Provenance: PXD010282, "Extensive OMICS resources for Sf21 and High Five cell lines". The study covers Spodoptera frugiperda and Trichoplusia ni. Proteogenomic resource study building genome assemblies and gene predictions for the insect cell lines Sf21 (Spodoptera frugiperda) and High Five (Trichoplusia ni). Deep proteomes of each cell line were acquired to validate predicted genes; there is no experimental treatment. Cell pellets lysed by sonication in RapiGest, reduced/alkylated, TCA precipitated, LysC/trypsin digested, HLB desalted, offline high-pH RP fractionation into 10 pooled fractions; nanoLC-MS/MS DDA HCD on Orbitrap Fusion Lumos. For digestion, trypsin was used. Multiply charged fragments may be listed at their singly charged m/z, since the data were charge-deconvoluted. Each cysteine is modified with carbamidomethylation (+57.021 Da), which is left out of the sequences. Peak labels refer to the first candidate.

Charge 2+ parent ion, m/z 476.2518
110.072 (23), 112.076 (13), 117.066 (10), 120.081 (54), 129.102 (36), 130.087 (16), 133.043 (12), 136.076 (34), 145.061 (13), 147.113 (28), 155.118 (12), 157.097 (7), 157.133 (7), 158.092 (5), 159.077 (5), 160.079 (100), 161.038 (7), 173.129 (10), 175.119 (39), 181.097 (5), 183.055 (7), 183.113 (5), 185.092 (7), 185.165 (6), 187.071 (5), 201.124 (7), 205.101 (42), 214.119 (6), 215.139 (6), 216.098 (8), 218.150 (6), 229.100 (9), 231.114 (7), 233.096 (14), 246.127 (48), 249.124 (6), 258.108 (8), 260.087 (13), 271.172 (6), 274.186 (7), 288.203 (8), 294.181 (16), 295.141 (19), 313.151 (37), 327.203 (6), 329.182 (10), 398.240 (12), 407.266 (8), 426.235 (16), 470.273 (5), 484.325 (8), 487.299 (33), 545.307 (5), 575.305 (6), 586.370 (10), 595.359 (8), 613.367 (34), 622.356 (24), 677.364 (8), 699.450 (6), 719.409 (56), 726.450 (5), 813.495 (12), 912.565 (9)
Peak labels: 120.081 is F immonium, 129.102 is y1-H2O+, 130.087 is y1-NH3+, 147.113 is y1+, 205.101 is a2+, 233.096 is b2+, 294.181 is y2+, 295.141 is int. PSQ-H2O, 313.151 is int. PSQ, 329.182 is int. SQI, 407.266 is y3+, 426.235 is int. PSQI, 622.356 is y5+, 719.409 is y6+
Top hit: MTPSQIFK (99%)
Share of listed intensity explained: 37%
Backbone bonds with an ion: 5 of 7
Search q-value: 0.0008
Observed mass: 950.489 Da
Residues the ladder does not order: M1-T2, S4-Q5